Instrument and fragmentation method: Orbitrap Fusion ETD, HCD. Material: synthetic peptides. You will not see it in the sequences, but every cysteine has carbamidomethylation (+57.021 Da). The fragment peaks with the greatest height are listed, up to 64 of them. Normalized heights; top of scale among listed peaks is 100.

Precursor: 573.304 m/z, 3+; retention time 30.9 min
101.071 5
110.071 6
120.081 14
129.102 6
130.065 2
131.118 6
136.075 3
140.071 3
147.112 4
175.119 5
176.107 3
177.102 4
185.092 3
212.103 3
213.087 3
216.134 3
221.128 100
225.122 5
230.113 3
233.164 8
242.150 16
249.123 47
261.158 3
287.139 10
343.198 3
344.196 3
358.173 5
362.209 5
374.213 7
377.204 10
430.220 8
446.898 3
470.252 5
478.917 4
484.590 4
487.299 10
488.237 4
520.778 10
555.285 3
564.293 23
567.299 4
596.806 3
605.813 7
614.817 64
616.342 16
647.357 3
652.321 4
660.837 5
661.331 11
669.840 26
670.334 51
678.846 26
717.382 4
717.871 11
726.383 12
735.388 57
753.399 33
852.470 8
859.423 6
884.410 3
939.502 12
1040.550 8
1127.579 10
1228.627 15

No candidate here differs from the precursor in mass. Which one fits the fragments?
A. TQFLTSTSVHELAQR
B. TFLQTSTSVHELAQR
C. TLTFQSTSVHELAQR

B fits best.

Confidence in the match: fairly confident
Assigned peaks: 221.128 = a2 | 614.817 = y11 2+ | 735.388 = y13 2+ | 670.334 = y12-NH3 2+ | 249.123 = b2 | 753.399 = y6 | 669.840 = y12-H2O 2+ | 678.846 = y12 2+ | 564.293 = y10 2+ | 616.342 = y5 | 242.150 = LQ internal | 1228.627 = y11 | 120.081 = immonium F | 726.383 = y13-H2O 2+ | 939.502 = y8 | 487.299 = y4 | 1127.579 = y10 | 377.204 = y6 2+ | 520.778 = y9 2+ | 852.470 = y7 | 233.164 = FL-CO internal | 1040.550 = y9 | 605.813 = y11-H2O 2+ | 374.213 = y3 | 110.071 = immonium H | 362.209 = b3 | 101.071 = immonium Q | 175.119 = y1 | 470.252 = y8 2+ | 567.299 = precursor-H2O 3+ | 343.198 = LQT internal | 212.103 = QT-H2O internal | 230.113 = QT internal | 261.158 = FL internal | 555.285 = y10-H2O 2+ | 344.196 = b3-H2O